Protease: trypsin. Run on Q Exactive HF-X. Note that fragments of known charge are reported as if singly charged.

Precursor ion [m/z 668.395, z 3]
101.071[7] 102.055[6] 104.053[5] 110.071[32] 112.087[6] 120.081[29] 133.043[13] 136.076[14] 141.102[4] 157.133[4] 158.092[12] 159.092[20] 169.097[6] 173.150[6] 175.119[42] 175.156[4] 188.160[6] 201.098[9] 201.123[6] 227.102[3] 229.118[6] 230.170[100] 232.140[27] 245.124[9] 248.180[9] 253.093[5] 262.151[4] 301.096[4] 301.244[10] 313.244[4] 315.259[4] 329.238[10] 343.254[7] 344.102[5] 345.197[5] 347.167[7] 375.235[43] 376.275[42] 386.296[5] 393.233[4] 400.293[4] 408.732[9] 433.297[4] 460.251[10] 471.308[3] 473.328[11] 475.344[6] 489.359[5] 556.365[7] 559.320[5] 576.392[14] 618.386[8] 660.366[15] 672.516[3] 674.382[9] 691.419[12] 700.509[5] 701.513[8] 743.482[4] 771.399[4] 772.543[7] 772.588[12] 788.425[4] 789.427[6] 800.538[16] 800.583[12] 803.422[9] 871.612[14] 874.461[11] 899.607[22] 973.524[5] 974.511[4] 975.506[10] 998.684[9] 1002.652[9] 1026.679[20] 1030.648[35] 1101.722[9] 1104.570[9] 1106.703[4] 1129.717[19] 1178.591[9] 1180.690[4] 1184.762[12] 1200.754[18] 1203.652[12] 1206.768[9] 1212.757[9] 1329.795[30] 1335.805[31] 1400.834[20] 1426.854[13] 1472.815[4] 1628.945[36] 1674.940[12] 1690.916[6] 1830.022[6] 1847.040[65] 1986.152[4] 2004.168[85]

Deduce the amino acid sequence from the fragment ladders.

The uncharged mass of the precursor at m/z 668.395 (3+) is 2002.163 Da.

y series | from C-terminus | start H2O + H+ (19.018):
y1 175.119: +156.101 = R
y2 262.151: +87.032 = S
y3 375.235: +113.084 = L/I
y 674.382: +299.147 = perhaps L/I + W (order unknown)
y 803.422: +129.040 = E
y 874.461: +71.039 = A
y 973.524: +99.063 = V
y 1104.570: +131.046 = M
y 1674.940: +570.370 = a gap of unknown composition
How far from the last y ion to MH+? 328.23 = V with the terminal +229.16

b-ion series, N-terminus onward, starting at 1.007 (a proton):
b1 329.238: +328.231 = V with the terminal +229.16
b3 800.538: +471.300 = perhaps K(+229.16) + N (order unknown)
b4 899.607: +99.069 = V
b5 1030.648: +131.041 = M
b6 1129.717: +99.069 = V
b7 1200.754: +71.037 = A
b8 1329.795: +129.041 = E
b9 1400.834: +71.039 = A
b11 1628.945: +228.111 = perhaps D + L/I, or E + V, or M + P (order unknown)
Whole peptide (MH+, less water) minus the last b ion: 356.21 = a gap of unknown composition

Partial sequence: [TMT6plex]-V[471.300 Da]VMVAEA[228.111 Da]LSR. Mass does not tell L from I, so L stands for either.

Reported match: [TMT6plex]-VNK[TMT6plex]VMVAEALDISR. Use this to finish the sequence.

471.300 Da is NK[TMT6plex], whose residues add up to 471.301.
228.111 Da is LD, whose residues add up to 228.111.
Whole peptide: calculated 2002.165 Da, measured 2002.163.

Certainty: 99%
Peak identities:
mz,ion
230.170,intact tag
375.235,y3
175.119,y1
1628.945,b11
1030.648,b5
1329.795,b8
899.607,b4
1400.834,b9
1129.717,b6
1200.754,b7
800.538,b3
871.612,a4
158.092,y1-NH3
1674.940,y13
874.461,y8
329.238,b1
301.244,a1
1002.652,a5
803.422,y7
245.124,y2-NH3
1101.722,a6
674.382,y6
1104.570,y10
772.543,a3
102.055,imm. E
112.087,imm. R-NH3
973.524,y9
104.053,imm. M
262.151,y2